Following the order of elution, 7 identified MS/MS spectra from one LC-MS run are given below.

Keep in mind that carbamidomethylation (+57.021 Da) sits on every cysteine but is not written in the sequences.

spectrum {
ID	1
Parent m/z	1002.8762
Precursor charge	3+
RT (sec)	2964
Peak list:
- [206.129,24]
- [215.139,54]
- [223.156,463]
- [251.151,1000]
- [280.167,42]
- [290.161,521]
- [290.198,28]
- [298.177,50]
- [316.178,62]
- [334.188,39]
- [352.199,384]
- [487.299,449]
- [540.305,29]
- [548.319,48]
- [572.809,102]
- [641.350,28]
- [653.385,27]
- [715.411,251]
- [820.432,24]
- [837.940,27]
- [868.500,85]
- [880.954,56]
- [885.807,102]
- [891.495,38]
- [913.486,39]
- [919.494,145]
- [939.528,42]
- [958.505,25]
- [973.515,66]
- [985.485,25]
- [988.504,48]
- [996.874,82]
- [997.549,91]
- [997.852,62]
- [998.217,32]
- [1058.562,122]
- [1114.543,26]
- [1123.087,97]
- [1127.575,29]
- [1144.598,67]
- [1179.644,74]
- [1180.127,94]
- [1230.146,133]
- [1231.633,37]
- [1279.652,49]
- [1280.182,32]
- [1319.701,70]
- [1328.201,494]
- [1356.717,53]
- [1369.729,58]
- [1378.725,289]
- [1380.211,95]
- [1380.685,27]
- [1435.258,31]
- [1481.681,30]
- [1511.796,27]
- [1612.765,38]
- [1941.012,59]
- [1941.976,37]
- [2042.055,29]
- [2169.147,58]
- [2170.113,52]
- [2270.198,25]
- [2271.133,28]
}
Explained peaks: {"487.30": "y5", "715.41": "y7 +LD", "988.50": "y10 +GTD", "1144.60": "y11 +R", "572.81": "y11^2", "880.95": "y17^2", "973.52": "y19^2 +GK", "1058.56": "y21^2 +LG", "1123.09": "y22^2 +E", "1179.64": "y23^2 +L", "1230.15": "y24^2 +T", "1328.20": "y26^2 +PV", "885.81": "y26^3", "1378.73": "y27^2 +T", "919.49": "y27^3", "1435.26": "y28^2 +L", "251.15": "b2 +HL", "352.20": "b3 +T", "548.32": "b5 +PV", "891.50": "b8 +TLE", "913.49": "y9-H2O", "1127.58": "y11-NH3", "1319.70": "y26-NH3^2", "1369.73": "y27-H2O^2", "334.19": "b3-H2O", "316.18": "b6-H2O^2", "223.16": "a2", "996.87": "p-H2O^3", "215.14": "int(LT)", "280.17": "int(TPV-H2O)", "298.18": "int(TPV)", "540.31": "int(PVTLE)", "653.39": "int(PVTLEL)"}
Best candidate: HLTPVTLELGGKSPAFVDRGTDLDAVAAR, good

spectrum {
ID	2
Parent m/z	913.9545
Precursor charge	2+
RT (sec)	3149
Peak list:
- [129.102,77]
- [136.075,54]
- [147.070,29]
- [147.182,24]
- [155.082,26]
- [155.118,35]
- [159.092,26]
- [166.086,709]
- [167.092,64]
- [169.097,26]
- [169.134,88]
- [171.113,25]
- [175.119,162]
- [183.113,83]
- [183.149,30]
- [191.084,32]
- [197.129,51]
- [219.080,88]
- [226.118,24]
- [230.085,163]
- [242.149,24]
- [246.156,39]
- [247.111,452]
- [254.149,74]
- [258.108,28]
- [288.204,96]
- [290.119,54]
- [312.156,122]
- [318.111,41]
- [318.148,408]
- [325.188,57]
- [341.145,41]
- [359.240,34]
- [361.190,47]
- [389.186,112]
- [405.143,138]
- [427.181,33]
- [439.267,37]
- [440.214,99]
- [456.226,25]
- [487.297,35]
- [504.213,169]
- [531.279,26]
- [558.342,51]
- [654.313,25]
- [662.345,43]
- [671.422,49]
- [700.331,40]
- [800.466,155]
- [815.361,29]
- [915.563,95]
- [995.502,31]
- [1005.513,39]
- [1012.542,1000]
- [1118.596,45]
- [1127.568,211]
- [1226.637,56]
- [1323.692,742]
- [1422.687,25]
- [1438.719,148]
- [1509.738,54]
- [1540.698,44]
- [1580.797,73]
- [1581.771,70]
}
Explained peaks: {"175.12": "y1 +R", "246.16": "y2 +A", "359.24": "y3 +L", "487.30": "y4 +Q", "558.34": "y5 +A", "671.42": "y6 +L", "800.47": "y7 +E", "1012.54": "y9 +PD", "1127.57": "y10 +D", "1226.64": "y11 +V", "1323.69": "y12 +P", "662.35": "y12^2", "1438.72": "y13 +D", "1580.80": "y15 +AA", "247.11": "b2 +VM(+15.99)", "318.15": "b3 +A", "389.19": "b4 +A", "504.21": "b5 +D", "700.33": "b7 +PV", "815.36": "b8 +D", "183.11": "b2-CH4SO", "254.15": "b3-CH4SO", "325.19": "b4-CH4SO", "440.21": "b5-CH4SO", "361.19": "a4", "169.13": "int(PV-CO)", "191.08": "int(M(+15.99)A-CO)", "197.13": "int(PV)", "219.08": "int(M(+15.99)A)", "242.15": "int(QL)", "258.11": "int(AAD)", "290.12": "int(M(+15.99)AA)", "312.16": "int(DPV)", "405.14": "int(M(+15.99)AAD)", "427.18": "int(DPVD)", "654.31": "int(PDELAQ)"}
Best candidate: VM(+15.99)AADPVDPDELAQLAR, firm

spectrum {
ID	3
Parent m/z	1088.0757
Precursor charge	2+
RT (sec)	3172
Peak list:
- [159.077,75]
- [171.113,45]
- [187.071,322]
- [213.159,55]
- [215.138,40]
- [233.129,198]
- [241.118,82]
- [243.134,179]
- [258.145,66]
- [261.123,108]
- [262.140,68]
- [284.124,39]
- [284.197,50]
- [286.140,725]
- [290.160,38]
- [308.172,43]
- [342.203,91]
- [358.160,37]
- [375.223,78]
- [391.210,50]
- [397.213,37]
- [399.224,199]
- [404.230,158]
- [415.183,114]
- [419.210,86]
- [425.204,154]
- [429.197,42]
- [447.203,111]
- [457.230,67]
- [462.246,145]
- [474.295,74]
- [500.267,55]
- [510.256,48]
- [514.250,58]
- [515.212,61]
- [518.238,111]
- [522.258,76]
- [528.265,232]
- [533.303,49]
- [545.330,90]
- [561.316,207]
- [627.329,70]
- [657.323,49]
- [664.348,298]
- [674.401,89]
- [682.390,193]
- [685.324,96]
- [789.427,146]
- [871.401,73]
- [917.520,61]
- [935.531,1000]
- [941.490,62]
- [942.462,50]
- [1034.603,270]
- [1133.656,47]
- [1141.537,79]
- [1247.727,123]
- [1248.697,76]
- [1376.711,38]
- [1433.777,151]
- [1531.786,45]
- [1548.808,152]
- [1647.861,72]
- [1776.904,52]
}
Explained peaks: {"262.14": "y2 +DK", "375.22": "y3 +L", "474.30": "y4 +V", "545.33": "y5 +A", "682.39": "y6 +H", "187.07": "b2 +DA", "286.14": "b3 +V", "514.25": "b5 +VE", "159.08": "a2", "258.15": "a3", "284.20": "int(AVL)", "308.17": "int(AVH)", "399.22": "int(AVVE)"}
Best candidate: DAVVEVDGENVVPAVHAVLDK, good

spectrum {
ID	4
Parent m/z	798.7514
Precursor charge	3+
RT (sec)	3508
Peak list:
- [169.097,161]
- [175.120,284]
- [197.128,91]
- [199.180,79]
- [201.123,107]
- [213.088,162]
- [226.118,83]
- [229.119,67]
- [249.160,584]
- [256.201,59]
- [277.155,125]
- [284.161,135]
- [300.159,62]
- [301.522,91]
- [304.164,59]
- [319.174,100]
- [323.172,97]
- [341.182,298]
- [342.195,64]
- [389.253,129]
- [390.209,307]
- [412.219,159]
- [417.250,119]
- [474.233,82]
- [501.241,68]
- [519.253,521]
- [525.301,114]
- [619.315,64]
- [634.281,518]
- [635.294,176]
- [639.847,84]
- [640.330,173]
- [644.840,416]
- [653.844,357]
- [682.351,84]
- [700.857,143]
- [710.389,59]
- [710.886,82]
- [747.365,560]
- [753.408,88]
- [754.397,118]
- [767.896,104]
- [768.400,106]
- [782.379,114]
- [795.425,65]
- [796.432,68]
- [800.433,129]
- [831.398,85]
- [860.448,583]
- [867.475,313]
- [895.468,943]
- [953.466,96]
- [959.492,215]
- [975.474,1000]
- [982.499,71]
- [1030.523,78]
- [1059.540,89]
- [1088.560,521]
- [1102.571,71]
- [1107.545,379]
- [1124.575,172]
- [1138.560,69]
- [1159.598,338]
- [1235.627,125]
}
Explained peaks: {"175.12": "y1 +R", "319.17": "y3 +GS", "390.21": "y4 +A", "519.25": "y5 +E", "634.28": "y6 +D", "747.37": "y7 +I", "860.45": "y8 +L", "975.47": "y9 +D", "1088.56": "y10 +I", "1159.60": "y11 +A", "1059.54": "y19^2", "277.16": "b2 +YI", "782.38": "b6", "895.47": "b7 +L", "1107.55": "b9 +PD", "653.84": "b11^2 +KA", "710.39": "b12^2 +I", "767.90": "b13^2 +D", "501.24": "y5-H2O", "644.84": "b11-H2O^2", "249.16": "a2", "867.48": "a7", "201.12": "int(IS)", "213.09": "int(PD)", "229.12": "int(ID)", "341.18": "int(PDK)", "412.22": "int(PDKA)", "525.30": "int(PDKAI)", "640.33": "int(PDKAID)", "710.89": "b12^2 13C", "768.40": "b13^2 13C"}
Best candidate: YISDRFLPDKAIDLIDEAGSR, firm

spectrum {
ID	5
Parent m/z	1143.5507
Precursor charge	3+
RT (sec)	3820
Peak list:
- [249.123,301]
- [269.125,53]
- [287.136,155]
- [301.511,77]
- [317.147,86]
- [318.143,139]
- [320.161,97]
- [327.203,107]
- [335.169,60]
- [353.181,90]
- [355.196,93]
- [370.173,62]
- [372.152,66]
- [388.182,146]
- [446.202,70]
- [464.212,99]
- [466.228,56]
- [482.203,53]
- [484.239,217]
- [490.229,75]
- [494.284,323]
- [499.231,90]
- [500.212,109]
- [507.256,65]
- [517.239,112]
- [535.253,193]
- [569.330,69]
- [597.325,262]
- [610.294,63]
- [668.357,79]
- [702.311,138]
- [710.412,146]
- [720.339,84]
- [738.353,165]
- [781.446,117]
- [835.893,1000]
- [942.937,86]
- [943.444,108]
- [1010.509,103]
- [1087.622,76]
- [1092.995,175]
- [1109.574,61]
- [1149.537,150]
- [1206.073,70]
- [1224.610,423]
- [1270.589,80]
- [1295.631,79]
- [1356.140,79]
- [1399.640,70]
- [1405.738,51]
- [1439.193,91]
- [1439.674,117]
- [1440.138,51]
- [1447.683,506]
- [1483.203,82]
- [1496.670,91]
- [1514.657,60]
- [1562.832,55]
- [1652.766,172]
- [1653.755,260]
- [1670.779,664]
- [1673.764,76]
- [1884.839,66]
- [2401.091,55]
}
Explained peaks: {"494.28": "y3 +YRR", "738.35": "y5 +ED", "702.31": "y11^2", "1670.78": "y14 +PAV", "835.89": "y14^2", "1884.84": "y16 +VD", "942.94": "y16^2", "1093.00": "y19^2 +AND", "1149.54": "y20^2 +I", "1206.07": "y21^2 +I", "1270.59": "y22^2 +E", "1447.68": "y26^2", "1483.20": "y27^2 +A", "249.12": "b2 +FT", "464.21": "b4 +SQ", "535.25": "b5 +A", "720.34": "y5-H2O", "1652.77": "y14-H2O", "1653.76": "y14-NH3", "1439.19": "y26-NH3^2", "318.14": "b3-H2O", "446.20": "b4-H2O", "517.24": "b5-H2O", "507.26": "a5", "269.13": "int(SQA-H2O)", "287.14": "int(SQA)", "317.15": "int(TSQ)", "355.20": "int(PSGL)", "388.18": "int(TSQA)", "484.24": "int(PSGLE)", "597.33": "int(PSGLEI)", "943.44": "y16^2 13C"}
Best candidate: FTSQAPSGLEIIANDVDPAVSTTFNDEDYRR, good

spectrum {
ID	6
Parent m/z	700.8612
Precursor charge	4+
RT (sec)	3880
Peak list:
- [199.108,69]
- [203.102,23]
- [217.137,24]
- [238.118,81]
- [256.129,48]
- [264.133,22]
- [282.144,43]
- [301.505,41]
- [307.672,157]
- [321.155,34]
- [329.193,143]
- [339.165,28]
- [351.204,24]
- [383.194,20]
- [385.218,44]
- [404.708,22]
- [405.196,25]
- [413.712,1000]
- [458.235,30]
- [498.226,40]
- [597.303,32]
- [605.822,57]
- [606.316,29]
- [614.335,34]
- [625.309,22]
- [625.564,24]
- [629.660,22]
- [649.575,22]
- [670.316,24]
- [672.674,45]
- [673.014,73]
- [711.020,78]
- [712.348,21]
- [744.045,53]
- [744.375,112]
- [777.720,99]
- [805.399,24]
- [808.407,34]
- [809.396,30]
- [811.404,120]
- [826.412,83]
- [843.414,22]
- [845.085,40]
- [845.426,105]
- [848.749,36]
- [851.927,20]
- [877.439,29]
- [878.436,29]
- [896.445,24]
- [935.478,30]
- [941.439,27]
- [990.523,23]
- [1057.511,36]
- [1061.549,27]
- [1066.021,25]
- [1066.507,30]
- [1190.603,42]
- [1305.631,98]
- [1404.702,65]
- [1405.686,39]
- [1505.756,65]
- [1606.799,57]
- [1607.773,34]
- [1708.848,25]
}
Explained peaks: {"329.19": "y3 +PGR", "458.24": "y4 +E", "614.34": "y5 +R", "307.67": "y5^2", "826.41": "y7 +PD", "413.71": "y7^2", "941.44": "y8 +D", "605.82": "y10^2 +RL", "851.93": "y14^2", "629.66": "y16^3 +AL", "672.67": "y17^3 +E", "1066.02": "y18^2 +D", "711.02": "y18^3", "744.05": "y19^3 +V", "777.72": "y20^3 +T", "811.40": "y21^3 +T", "845.09": "y22^3 +T", "877.44": "y23^3 +P", "896.45": "y24^3 +G", "597.30": "y5-NH3", "808.41": "y7-H2O", "809.40": "y7-NH3", "404.71": "y7-H2O^2", "405.20": "y7-NH3^2", "843.41": "y14-NH3^2", "935.48": "y16-NH3^2", "1057.51": "y18-NH3^2", "351.20": "b4-H2O", "199.11": "int(PT)", "203.10": "int(TT)", "238.12": "int(GPT-H2O)", "256.13": "int(GPT)", "385.22": "int(IDR)", "498.23": "int(PDRE)", "673.01": "y17^3 13C", "744.38": "y19^3 13C", "845.43": "y22^3 13C"}
Best candidate: LGPTTTVDEALTYIDRLDPDREPGR, firm

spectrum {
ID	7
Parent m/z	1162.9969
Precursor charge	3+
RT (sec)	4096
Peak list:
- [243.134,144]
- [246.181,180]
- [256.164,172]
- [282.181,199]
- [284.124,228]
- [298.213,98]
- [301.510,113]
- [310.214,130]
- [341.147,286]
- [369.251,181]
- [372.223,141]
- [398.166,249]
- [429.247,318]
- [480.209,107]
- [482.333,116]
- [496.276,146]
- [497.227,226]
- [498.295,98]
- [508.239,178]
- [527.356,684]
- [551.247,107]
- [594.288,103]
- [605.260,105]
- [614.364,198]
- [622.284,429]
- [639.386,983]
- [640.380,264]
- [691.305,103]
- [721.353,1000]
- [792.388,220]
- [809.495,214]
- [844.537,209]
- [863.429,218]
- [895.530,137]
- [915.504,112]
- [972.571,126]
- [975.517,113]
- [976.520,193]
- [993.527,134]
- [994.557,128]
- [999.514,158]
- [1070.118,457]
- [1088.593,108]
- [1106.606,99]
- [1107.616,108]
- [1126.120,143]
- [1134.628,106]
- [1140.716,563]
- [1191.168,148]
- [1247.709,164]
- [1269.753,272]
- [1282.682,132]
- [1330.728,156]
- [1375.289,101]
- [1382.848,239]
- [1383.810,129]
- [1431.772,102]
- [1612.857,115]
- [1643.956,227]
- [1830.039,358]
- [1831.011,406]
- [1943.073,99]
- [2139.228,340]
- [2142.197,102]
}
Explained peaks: {"246.18": "y2 +VK", "527.36": "y5 +PAI", "844.54": "y8 +GFL", "1140.72": "y11 +PAK", "1269.75": "y12 +E", "1382.85": "y13 +I", "1643.96": "y16 +GGF", "1830.04": "y18 +GE", "915.50": "y18^2", "1943.07": "y19 +L", "2139.23": "y21 +PV", "1070.12": "y21^2", "1134.63": "y22^2 +E", "1191.17": "y23^2 +I", "1247.71": "y24^2 +I", "1375.29": "y27^2 +AAI", "993.53": "b10", "1106.61": "b11 +I", "1126.12": "y22-NH3^2", "508.24": "b5-NH3", "622.28": "b6-NH3", "721.35": "b7-NH3", "792.39": "b8-NH3", "863.43": "b9-NH3", "975.52": "b10-H2O", "976.52": "b10-NH3", "1088.59": "b11-H2O", "1330.73": "b13-H2O", "1612.86": "b32-NH3^2", "243.13": "int(IE)", "256.16": "int(AAI)", "282.18": "int(LPA)", "284.12": "int(GPE)", "298.21": "int(AII)", "310.21": "int(PVL)", "341.15": "int(PEN)", "369.25": "int(AAII)", "398.17": "int(GPEN)", "429.25": "int(FLPA)", "496.28": "int(PVLGE)", "614.36": "int(PAKGFL)", "1107.62": "b11 13C"}
Best candidate: QIGPENVAAIIIEPVLGEGGFIEPAKGFLPAIVK, good

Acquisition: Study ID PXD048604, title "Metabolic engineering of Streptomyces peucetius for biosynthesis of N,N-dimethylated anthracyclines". The sample was obtained from Streptomyces peucetius subsp. caesius. The protein sample was treated with trypsin for digestion. The spectra come from Q Exactive HF, and fragmentation was by HCD.